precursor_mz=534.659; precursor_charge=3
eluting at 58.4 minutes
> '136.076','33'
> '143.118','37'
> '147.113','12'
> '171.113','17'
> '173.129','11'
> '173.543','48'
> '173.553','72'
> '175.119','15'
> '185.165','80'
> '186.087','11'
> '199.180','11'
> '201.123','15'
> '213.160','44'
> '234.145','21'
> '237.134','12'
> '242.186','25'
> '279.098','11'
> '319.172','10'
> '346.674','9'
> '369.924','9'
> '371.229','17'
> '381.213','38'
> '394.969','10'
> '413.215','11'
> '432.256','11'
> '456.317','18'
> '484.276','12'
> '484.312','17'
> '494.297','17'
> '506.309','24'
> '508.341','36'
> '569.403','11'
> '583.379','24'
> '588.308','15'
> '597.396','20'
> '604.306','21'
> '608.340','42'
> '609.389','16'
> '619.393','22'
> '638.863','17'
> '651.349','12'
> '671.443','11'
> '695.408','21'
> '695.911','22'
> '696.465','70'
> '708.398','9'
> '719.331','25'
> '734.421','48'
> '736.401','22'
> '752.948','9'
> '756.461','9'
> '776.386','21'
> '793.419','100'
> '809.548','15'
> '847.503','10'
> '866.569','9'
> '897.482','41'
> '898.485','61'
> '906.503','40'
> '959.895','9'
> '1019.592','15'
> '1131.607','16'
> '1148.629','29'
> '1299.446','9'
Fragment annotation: 147.113 y1, 234.145 y2, 381.213 y3, 494.297 y4, 608.340 y5, 736.401 y6, 793.419 y7, 906.503 y8, 1019.592 y9, 1148.629 y10, 638.863 y11 2+, 695.408 y12 2+, 213.160 b2, 583.379 b5, 696.465 b6, 809.548 b7, 866.569 b8, 776.386 y7-NH3, 1131.607 y10-NH3, 185.165 a2, 143.118 internal LG-CO, 171.113 internal LG, 186.087 internal GQ, 242.186 internal LK, 371.229 internal LKE, 413.215 internal LGQN, 484.312 internal LLKE, 695.911 y12 2+ iso1
Peptide: VLLKEILGQNLFSK
Est. probability: 99%
PTMs: none
Monoisotopic mass: 1600.9552 Da
Cleavages seen: 12 of 13
Protein match: Protein HTATIP2 (Htatip2, Q9Z2G9)
Organism: Mus musculus

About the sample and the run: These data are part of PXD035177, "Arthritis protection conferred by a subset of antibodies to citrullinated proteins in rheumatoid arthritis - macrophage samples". The origin of the sample is Mus musculus. The sample: material: macrophage protein extract; treatment: LPS stimulation overnight; dose: 500 ng/ml LPS; extract: immunoprecipitation with biotinylated monoclonal antibody. The sample was digested using trypsin. Measured on Orbitrap Fusion Lumos (HCD).